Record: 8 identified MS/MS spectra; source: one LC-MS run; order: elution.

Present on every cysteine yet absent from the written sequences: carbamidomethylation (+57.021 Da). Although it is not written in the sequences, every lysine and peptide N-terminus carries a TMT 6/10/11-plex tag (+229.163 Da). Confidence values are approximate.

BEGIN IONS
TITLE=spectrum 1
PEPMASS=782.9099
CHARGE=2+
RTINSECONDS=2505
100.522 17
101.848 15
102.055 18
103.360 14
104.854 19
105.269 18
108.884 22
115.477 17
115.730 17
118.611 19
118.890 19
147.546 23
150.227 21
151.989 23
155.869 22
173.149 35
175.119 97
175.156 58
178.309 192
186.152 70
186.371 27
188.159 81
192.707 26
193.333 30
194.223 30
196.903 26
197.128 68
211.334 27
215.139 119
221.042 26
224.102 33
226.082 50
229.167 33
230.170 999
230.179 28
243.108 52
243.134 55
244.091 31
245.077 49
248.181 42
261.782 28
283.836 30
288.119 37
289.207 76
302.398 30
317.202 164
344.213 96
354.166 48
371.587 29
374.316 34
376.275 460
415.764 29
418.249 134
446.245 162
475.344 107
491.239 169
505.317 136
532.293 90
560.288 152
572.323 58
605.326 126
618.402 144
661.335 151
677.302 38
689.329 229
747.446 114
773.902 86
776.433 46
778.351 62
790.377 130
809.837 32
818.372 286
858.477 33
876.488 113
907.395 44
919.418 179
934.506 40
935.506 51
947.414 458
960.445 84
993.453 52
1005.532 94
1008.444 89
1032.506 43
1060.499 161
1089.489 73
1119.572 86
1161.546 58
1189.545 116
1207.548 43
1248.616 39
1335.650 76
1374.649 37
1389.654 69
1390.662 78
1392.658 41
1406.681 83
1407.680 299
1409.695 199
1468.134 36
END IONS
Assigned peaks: y(1) +K at 376.28, y(2) +E at 505.32, y(3) +L at 618.40, y(4) +E at 747.45, y(5) +E at 876.49, y(6) +E at 1005.53, y(7) +N at 1119.57, y(8) +E at 1248.62, b(1) +S at 317.20, b(2) +E at 446.25, b(3) +N at 560.29, b(4) +E at 689.33, b(5) +E at 818.37, b(6) +E at 947.41, b(7) +L at 1060.50, b(8) +E at 1189.55, y(5)-H2O at 858.48, a(1) at 289.21, a(2) at 418.25, a(3) at 532.29, a(4) at 661.34, a(5) at 790.38, a(6) at 919.42, a(7) at 1032.51, a(8) at 1161.55, p-H2O++ at 773.90, imm E at 102.06, intact tag at 230.17
Sequences that fit: {"SENEEELEK": "very high"}
Precursor error: +1.2 ppm | Intensity explained: 55% | Backbone bonds with an ion: 8 of 8 | Protein: Metaxin-1 (Mtx1, P47802) | Protein positions: 160-168 | Measured neutral mass: 1563.805 Da

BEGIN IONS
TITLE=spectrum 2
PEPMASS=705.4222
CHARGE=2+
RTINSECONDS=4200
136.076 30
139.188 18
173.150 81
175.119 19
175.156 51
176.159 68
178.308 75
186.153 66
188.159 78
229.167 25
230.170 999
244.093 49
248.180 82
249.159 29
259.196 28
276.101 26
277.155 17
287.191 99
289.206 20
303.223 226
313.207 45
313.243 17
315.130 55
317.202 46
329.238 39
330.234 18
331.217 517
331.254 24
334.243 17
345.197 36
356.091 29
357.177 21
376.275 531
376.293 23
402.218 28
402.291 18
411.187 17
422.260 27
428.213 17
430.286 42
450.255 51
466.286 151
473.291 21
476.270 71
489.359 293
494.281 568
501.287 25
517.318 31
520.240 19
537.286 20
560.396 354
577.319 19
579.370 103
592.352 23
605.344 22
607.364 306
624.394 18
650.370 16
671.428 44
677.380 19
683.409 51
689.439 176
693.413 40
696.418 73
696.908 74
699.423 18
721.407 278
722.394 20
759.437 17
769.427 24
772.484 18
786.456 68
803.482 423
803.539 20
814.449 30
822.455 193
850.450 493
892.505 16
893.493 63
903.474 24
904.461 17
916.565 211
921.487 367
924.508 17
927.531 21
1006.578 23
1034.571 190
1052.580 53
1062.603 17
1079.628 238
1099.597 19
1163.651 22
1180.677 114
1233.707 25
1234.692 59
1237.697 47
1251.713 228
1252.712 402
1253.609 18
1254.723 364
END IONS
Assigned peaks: y(1) +K at 376.28, y(2) +L at 489.36, y(3) +A at 560.40, y(4) +E at 689.44, y(5) +N at 803.48, y(6) +I at 916.57, y(7) +Y at 1079.63, b(1) +T at 331.22, b(2) +Y at 494.28, b(3) +I at 607.36, b(4) +N at 721.41, b(5) +E at 850.45, b(6) +A at 921.49, b(7) +L at 1034.57, y(4)-H2O at 671.43, y(5)-NH3 at 786.46, y(7)-NH3 at 1062.60, b(2)-H2O at 476.27, b(6)-H2O at 903.47, b(6)-NH3 at 904.46, a(1) at 303.22, a(2) at 466.29, a(3) at 579.37, a(4) at 693.41, a(5) at 822.46, a(6) at 893.49, a(7) at 1006.58, p-H2O++ at 696.42, p-NH3++ at 696.91, internal NE at 244.09, internal YI-CO at 249.16, internal YI at 277.16, internal NEA at 315.13, internal INE at 357.18, internal INEA at 428.21, internal YINE at 520.24, imm Y at 136.08, intact tag at 230.17
Sequences that fit: {"TYINEALK": "very high"}
Precursor error: -2.3 ppm | Intensity explained: 71% | Backbone bonds with an ion: 7 of 7 | Protein: Lactase/phlorizin hydrolase (Lct, F8VPT3) | Protein positions: 1298-1305 | Measured neutral mass: 1408.830 Da

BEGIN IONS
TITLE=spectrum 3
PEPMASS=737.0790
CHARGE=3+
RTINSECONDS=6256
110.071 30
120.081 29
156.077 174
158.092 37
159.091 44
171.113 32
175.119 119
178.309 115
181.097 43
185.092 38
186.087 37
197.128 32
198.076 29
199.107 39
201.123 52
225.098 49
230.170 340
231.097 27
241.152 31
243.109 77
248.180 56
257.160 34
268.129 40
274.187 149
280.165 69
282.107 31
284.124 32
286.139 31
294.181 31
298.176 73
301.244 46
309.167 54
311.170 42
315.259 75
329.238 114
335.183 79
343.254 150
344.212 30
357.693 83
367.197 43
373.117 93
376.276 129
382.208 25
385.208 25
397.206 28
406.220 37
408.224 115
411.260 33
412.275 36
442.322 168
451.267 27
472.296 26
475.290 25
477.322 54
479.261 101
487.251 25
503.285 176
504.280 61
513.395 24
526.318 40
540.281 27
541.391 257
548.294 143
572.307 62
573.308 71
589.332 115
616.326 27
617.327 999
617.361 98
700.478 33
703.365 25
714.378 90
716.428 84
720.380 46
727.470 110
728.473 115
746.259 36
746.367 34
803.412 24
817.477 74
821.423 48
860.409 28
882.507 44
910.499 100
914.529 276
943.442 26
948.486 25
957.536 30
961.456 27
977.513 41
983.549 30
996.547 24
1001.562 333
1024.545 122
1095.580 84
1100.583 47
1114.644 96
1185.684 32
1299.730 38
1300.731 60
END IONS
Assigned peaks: y(1) +R at 175.12, y(2) +V at 274.19, y(4) +TE at 504.28, y(5) +I at 617.36, y(6) +V at 716.43, y(7) +T at 817.48, y(8) +P at 914.53, y(9) +S at 1001.56, y(10) +I at 1114.64, y(11) +A at 1185.68, y(12) +N at 1299.73, b(1) +L at 343.25, b(2) +C at 503.29, b(3) +N at 617.33, b(4) +P at 714.38, b(6) +PV at 910.50, b(7) +N at 1024.55, b(8) +A at 1095.58, y(1)-NH3 at 158.09, y(2)-NH3 at 257.16, y(4)-NH3 at 487.25, y(9)-H2O at 983.55, a(1) at 315.26, a(2) at 475.29, a(3) at 589.33, a(6) at 882.51, a(7) at 996.55, internal PT-CO at 171.11, internal PT-H2O at 181.10, internal SP at 185.09, internal NA at 186.09, internal PV at 197.13, internal PT at 199.11, internal IS at 201.12, internal TE at 231.10, internal SPT-H2O at 268.13, internal ISP-H2O at 280.17, internal SPT at 286.14, internal PPV at 294.18, internal ISP at 298.18, internal PVN at 311.17, internal PVNA at 382.21, internal SPTV at 385.21, internal NPPV at 408.22, internal PTVI at 411.26, internal PPVNA at 479.26, intact tag at 230.17, y(12) isotope at 1300.73
Sequences that fit: {"LCNPPVNAISPTVITEVR": "very high"}
Precursor error: +0.6 ppm | Intensity explained: 61% | Backbone bonds with an ion: 15 of 17 | Protein: Peroxisomal bifunctional enzyme (Ehhadh, Q9DBM2) | Protein positions: 16-33 | Measured neutral mass: 2208.215 Da

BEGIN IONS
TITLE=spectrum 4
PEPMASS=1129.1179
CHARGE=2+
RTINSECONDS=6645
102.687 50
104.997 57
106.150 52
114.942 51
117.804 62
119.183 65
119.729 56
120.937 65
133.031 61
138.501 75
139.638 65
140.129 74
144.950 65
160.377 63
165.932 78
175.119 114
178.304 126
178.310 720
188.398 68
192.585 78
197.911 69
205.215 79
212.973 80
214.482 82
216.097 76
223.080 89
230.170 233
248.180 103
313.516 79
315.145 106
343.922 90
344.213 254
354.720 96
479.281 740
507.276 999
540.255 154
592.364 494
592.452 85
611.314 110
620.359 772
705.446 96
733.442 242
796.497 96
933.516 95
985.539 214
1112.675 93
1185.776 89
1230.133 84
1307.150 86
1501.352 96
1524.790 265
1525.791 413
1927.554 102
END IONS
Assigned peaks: y(1) +R at 175.12, y(9) at 985.54, y(13) at 1524.79, b(2) +GG at 344.21, b(3) +Y at 507.28, b(4) +I at 620.36, b(5) +L at 733.44, a(3) at 479.28, a(4) at 592.36, a(5) at 705.45, internal NT at 216.10, internal WQ at 315.15, internal PWQQ at 540.26, internal PALNTN at 611.31, intact tag at 230.17, y(13) isotope at 1525.79
Sequences that fit: {"GGYILPWQQPALNTNLSR": "high"}
Precursor error: -0.2 ppm | Intensity explained: 60% | Backbone bonds with an ion: 6 of 17 | Protein: Sucrase-isomaltase, intestinal (Mgam, A0A571BF69) | Protein positions: 1686-1703 | Measured neutral mass: 2256.221 Da

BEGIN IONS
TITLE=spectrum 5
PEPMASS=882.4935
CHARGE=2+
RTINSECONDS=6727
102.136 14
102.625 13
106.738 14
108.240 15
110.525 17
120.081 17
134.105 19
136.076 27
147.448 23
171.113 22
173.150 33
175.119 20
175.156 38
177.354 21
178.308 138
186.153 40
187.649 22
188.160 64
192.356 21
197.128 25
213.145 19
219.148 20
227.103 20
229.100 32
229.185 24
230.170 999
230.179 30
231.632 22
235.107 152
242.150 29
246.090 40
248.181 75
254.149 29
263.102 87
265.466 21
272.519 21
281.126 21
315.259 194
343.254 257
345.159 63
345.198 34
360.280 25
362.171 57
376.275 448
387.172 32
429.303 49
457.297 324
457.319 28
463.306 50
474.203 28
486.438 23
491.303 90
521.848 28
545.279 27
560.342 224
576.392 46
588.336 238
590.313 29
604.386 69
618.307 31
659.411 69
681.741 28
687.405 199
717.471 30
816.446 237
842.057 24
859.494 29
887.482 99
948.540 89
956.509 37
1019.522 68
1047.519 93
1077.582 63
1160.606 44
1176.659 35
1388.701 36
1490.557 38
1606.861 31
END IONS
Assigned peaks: y(1) +K at 376.28, y(2) +D at 491.30, y(3) +L at 604.39, y(4) +L at 717.47, y(6) +AC at 948.54, y(7) +E at 1077.58, y(8) +V at 1176.66, b(1) +L at 343.25, b(2) +N at 457.30, b(3) +M at 588.34, b(4) +V at 687.41, b(5) +E at 816.45, b(6) +A at 887.48, b(7) +C at 1047.52, b(8) +L at 1160.61, b(10) +LD at 1388.70, y(5)-H2O at 859.49, a(1) at 315.26, a(2) at 429.30, a(3) at 560.34, a(4) at 659.41, a(7) at 1019.52, internal NM at 246.09, internal NMV at 345.16, internal NMVE at 474.20, intact tag at 230.17
Sequences that fit: {"LNMVEACLLDK": "very high"}
Precursor error: -0.1 ppm | Intensity explained: 70% | Backbone bonds with an ion: 10 of 10 | Protein: Gamma-interferon-inducible lysosomal thiol reductase (Ifi30, Q9ESY9) | Protein positions: 123-133 | Measured neutral mass: 1762.972 Da

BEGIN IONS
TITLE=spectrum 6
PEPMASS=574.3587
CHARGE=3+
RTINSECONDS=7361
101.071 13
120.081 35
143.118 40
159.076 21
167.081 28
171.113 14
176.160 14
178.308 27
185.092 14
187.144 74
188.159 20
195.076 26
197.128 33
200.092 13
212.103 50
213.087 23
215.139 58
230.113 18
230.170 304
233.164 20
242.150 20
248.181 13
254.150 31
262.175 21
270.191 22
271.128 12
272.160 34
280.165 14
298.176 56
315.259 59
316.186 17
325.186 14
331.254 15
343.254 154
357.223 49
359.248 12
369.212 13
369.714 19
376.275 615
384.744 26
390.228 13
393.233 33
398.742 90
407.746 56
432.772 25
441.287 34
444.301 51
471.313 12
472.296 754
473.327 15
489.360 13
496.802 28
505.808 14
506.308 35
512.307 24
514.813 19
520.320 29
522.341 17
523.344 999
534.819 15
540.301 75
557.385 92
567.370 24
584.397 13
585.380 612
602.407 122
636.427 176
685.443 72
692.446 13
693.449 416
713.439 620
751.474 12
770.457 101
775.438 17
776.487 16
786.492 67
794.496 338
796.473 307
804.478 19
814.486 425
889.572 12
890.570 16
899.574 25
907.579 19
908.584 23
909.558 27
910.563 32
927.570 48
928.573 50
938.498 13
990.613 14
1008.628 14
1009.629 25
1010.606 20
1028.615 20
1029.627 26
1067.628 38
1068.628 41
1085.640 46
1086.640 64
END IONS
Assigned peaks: y(1) +K at 376.28, y(2) +F at 523.34, y(2)++ at 262.18, y(3) +L at 636.43, y(4) +G at 693.45, y(5) +T at 794.50, y(6) +L at 907.58, y(7) +T at 1008.63, b(1) +I at 343.25, b(2) +E at 472.30, b(3) +I at 585.38, b(4) +Q at 713.44, b(5) +T at 814.49, b(6) +L at 927.57, b(7) +T at 1028.62, b(8) +G at 1085.64, y(1)-NH3 at 359.25, y(5)-H2O at 776.49, y(6)-H2O at 889.57, y(7)-H2O at 990.61, b(3)-H2O at 567.37, b(5)-H2O at 796.47, b(6)-H2O at 909.56, b(7)-H2O at 1010.61, b(8)-H2O at 1067.63, a(1) at 315.26, a(2) at 444.30, a(3) at 557.39, a(4) at 685.44, a(5) at 786.49, a(6) at 899.57, internal GL-CO at 143.12, internal TG at 159.08, internal GL at 171.11, internal TL-CO at 187.14, internal TL-H2O at 197.13, internal QT-H2O at 212.10, internal TL at 215.14, internal QT at 230.11, internal IQ at 242.15, internal LTG-H2O at 254.15, internal LTG at 272.16, internal TLT-H2O at 298.18, internal TLT at 316.19, imm Q at 101.07, imm F at 120.08, intact tag at 230.17, b(6) isotope at 928.57, b(7) isotope at 1029.63, b(8)-H2O isotope at 1068.63
Sequences that fit: {"IEIQTLTGLFK": "very high"}
Precursor error: +0.1 ppm | Intensity explained: 83% | Backbone bonds with an ion: 10 of 10 | Protein: Caspase-6 (Casp6, O08738) | Protein positions: 117-127 | Measured neutral mass: 1720.054 Da

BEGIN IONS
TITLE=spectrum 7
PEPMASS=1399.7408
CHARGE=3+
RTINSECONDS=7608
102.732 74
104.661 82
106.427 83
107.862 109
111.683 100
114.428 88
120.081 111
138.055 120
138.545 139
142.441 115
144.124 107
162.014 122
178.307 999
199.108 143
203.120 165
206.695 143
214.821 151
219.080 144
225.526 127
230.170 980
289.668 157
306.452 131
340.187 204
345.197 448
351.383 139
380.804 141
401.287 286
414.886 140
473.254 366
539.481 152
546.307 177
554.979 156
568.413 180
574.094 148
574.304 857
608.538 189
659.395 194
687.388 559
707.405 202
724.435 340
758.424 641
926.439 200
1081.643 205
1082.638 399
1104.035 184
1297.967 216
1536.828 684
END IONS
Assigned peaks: y(3) +LLR at 401.29, y(6) +PPE at 724.44, y(9) +PIF at 1081.64, b(1) +D at 345.20, b(2) +Q at 473.25, b(3) +T at 574.30, b(4) +I at 687.39, b(5) +A at 758.42, y(6)-NH3 at 707.41, a(3) at 546.31, a(4) at 659.40, internal PT at 199.11, internal EPI at 340.19, imm F at 120.08, intact tag at 230.17
Sequences that fit: {"DQTIAPSSSLFNPEDFKPLDPTQEPIFPPELLR": "high"}
Precursor error: -1.9 ppm | Intensity explained: 48% | Backbone bonds with an ion: 8 of 32 | Protein: Xanthine dehydrogenase/oxidase (Xdh, Q00519) | Protein positions: 188-220 | Measured neutral mass: 4196.201 Da

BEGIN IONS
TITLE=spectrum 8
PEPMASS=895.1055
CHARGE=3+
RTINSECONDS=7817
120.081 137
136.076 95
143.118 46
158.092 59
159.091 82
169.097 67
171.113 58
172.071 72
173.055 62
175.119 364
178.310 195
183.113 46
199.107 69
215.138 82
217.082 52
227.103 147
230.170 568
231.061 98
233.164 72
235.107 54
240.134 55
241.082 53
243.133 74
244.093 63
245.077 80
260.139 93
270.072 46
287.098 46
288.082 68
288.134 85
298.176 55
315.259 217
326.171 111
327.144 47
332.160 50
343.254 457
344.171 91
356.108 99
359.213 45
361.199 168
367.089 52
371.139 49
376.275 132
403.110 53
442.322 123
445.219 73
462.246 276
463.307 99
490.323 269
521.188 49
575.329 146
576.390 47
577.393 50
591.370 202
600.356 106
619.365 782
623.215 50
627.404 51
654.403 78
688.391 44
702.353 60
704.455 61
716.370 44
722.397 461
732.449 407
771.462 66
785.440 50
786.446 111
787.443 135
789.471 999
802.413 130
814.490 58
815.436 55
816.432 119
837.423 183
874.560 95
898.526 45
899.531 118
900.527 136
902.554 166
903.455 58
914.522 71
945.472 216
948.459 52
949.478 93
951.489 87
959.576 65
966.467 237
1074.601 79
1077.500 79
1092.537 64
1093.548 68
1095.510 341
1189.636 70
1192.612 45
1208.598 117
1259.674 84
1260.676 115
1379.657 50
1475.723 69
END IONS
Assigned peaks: y(1) +R at 175.12, y(2) +W at 361.20, y(3) +T at 462.25, y(4) +I at 575.33, y(5) +F at 722.40, y(6) +D at 837.42, y(7) +E at 966.47, y(8) +E at 1095.51, y(9) +L at 1208.60, y(11) +GN at 1379.66, b(1) +I at 343.25, b(2) +F at 490.32, b(3) +E at 619.37, b(4) +L at 732.45, b(5) +G at 789.47, b(6) +L at 902.55, b(7) +G at 959.58, b(8) +D at 1074.60, b(9) +D at 1189.64, b(12) +DGN at 1475.72, y(1)-NH3 at 158.09, y(2)-NH3 at 344.17, y(3)-NH3 at 445.22, y(7)-H2O at 948.46, y(8)-H2O at 1077.50, b(5)-H2O at 771.46, a(1) at 315.26, a(3) at 591.37, a(4) at 704.46, a(6) at 874.56, internal LG-CO at 143.12, internal LG at 171.11, internal GN at 172.07, internal GD at 173.06, internal IT at 215.14, internal ED-CO at 217.08, internal DD at 231.06, internal EL at 243.13, internal ED at 245.08, internal TW-CO at 260.14, internal DGN at 287.10, internal GDD at 288.08, internal TW at 288.13, internal GDDD at 403.11, internal EEDF at 521.19, imm F at 120.08, imm W at 159.09, intact tag at 230.17
Sequences that fit: {"IFELGLGDDDGNLEEDFITWR": "very high"}
Precursor error: -2.6 ppm | Intensity explained: 67% | Backbone bonds with an ion: 19 of 20 | Protein: NADPH--cytochrome P450 reductase (Por, P37040) | Protein positions: 200-220 | Measured neutral mass: 2682.295 Da

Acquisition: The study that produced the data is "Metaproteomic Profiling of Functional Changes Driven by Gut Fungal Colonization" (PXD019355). Taxon: Mus musculus. The sample: material: jejunal tissue. The enzyme used for digestion was trypsin. Acquisition details: instrument Orbitrap Fusion Lumos, fragmentation HCD.